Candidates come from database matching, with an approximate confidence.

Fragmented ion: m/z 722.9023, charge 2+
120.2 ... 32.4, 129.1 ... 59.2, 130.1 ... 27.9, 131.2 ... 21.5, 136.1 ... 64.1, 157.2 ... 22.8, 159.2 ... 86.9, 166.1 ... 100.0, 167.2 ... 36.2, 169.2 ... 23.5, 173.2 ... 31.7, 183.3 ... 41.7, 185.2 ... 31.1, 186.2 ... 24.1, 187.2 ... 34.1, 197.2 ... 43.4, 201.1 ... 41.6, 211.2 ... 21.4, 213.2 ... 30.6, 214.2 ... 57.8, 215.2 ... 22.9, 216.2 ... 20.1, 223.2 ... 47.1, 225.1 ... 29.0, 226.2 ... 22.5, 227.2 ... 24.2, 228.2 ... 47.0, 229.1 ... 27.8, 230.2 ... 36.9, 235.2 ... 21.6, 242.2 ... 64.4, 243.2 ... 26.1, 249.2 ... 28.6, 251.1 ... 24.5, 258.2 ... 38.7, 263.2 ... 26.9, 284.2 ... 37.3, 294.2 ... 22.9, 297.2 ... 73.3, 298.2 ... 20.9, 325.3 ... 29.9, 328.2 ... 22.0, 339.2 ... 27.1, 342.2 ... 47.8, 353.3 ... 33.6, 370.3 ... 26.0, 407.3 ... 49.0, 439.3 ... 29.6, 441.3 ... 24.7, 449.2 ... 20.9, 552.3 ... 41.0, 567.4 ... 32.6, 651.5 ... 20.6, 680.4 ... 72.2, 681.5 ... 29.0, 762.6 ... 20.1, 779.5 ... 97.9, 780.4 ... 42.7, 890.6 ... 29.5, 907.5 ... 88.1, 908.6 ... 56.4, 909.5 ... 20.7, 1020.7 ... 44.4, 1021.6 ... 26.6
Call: KPINNLVQIQMF
P(correct): 99%
Elemental formula: C66H109N17O17S; Calculated monoisotopic mass: 1443.7908 Da; Protein's organism: Apis mellifera; Cleavage: one end was not made by the enzyme; Order not fixed by the main ion series: K1-P2
Assigned peaks:
120.2 ... 32.4 "Imm-F", 129.1 ... 59.2 "?", 130.1 ... 27.9 "?", 131.2 ... 21.5 "?", 136.1 ... 64.1 "?", 157.2 ... 22.8 "?", 159.2 ... 86.9 "?", 166.1 ... 100.0 "y1", 167.2 ... 36.2 "?", 169.2 ... 23.5 "?", 173.2 ... 31.7 "?", 183.3 ... 41.7 "?", 185.2 ... 31.1 "?", 186.2 ... 24.1 "?", 187.2 ... 34.1 "?", 197.2 ... 43.4 "?", 201.1 ... 41.6 "?", 211.2 ... 21.4 "?", 213.2 ... 30.6 "?", 214.2 ... 57.8 "?", 215.2 ... 22.9 "?", 216.2 ... 20.1 "?", 223.2 ... 47.1 "?", 225.1 ... 29.0 "?", 226.2 ... 22.5 "b2", 227.2 ... 24.2 "?", 228.2 ... 47.0 "?", 229.1 ... 27.8 "?", 230.2 ... 36.9 "?", 235.2 ... 21.6 "?", 242.2 ... 64.4 "?", 243.2 ... 26.1 "?", 249.2 ... 28.6 "?", 251.1 ... 24.5 "?", 258.2 ... 38.7 "?", 263.2 ... 26.9 "?", 284.2 ... 37.3 "?", 294.2 ... 22.9 "?", 297.2 ... 73.3 "y2", 298.2 ... 20.9 "?", 325.3 ... 29.9 "?", 328.2 ... 22.0 "?", 339.2 ... 27.1 "b3", 342.2 ... 47.8 "?", 353.3 ... 33.6 "?", 370.3 ... 26.0 "?", 407.3 ... 49.0 "y3-H2O", 439.3 ... 29.6 "?", 441.3 ... 24.7 "?", 449.2 ... 20.9 "?", 552.3 ... 41.0 "?", 567.4 ... 32.6 "b5", 651.5 ... 20.6 "?", 680.4 ... 72.2 "b6", 681.5 ... 29.0 "b6 isotope", 762.6 ... 20.1 "?", 779.5 ... 97.9 "b7", 780.4 ... 42.7 "b7 isotope", 890.6 ... 29.5 "b8-NH3", 907.5 ... 88.1 "b8", 908.6 ... 56.4 "b8 isotope", 909.5 ... 20.7 "?", 1020.7 ... 44.4 "b9", 1021.6 ... 26.6 "b9 isotope"

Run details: Derived from Apis mellifera. Experimental condition: material: hemocytes; extract: cell-surface tryptic shaving peptides. Proteins were subjected to digestion with trypsin. The spectra come from Orbitrap Exploris 240, and fragmentation was by HCD. The fragment scans are low resolution (about ±0.5 m/z).